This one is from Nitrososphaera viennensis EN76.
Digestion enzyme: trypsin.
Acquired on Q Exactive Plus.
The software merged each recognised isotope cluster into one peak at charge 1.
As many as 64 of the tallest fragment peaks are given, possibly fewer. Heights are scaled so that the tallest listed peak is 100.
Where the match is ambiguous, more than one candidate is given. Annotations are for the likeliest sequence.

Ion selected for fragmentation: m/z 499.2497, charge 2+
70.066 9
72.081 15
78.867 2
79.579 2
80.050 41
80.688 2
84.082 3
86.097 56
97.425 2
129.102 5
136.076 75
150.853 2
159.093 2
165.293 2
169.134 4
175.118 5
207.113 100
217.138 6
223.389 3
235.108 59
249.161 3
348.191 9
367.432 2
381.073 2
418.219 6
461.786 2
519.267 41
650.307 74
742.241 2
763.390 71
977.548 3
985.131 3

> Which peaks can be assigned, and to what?
- 175.118: y1
- 418.219: y3
- 519.267: y4
- 650.307: y5
- 763.390: y6
- 235.108: b2
- 348.191: b3
- 207.113: a2
- 86.097: Imm-L/I
- 136.076: Imm-Y
- 159.093: Imm-W

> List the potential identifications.
AYLMTGWR
Match confidence: near certain, 99%

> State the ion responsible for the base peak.
The ion a2 accounts for m/z 207.113: the first 2 residues (AY), charge 1+, minus CO.

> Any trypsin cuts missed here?
None.